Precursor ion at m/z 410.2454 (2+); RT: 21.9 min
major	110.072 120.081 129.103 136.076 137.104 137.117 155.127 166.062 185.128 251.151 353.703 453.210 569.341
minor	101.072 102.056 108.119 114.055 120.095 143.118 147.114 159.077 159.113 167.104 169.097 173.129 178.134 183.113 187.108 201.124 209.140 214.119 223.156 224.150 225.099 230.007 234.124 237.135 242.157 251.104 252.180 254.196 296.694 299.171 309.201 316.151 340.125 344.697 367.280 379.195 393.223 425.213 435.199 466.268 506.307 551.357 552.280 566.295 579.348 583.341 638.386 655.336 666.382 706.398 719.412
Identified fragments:
y1+: 155.127
y2+: 254.196
y3+: 367.280
y5+: 569.341
y6+: 706.398
y6++: 353.703
b2+: 251.151
b4+: 453.210
b5+: 566.295
y1-H2O+: 137.117
y6-H2O++: 344.697
b4-H2O+: 435.199
a2+: 223.156
a4+: 425.213
int(SDI): 316.151
int(HSD): 340.125
immonium H: 110.072
Putative peptide: IHSDIVK(+8)
Certainty: 0.98
Competing matches: -
Mods: a heavy SILAC label on K7; Molecular formula: C30[13C]6H62N8[15N]2O11; Theoretical neutral mass: 818.4742 Da; Matched intensity: 44%; Backbone bonds with an ion: 5 of 6; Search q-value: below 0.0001; Observed mass: 818.476 Da; Order taken from the database: S3-D4

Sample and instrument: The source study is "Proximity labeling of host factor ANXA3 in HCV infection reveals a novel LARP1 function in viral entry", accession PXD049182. Recorded for this sample: organism: Homo sapiens; hepatitis C virus; strain: Huh7.5; material: cell lysate streptavidin pull-down; extract: biotinylated proteins, streptavidin enrichment, in-gel trypsin digest. Proteins were cut into peptides with trypsin. Tandem mass spectra were obtained on Q Exactive by means of HCD fragmentation.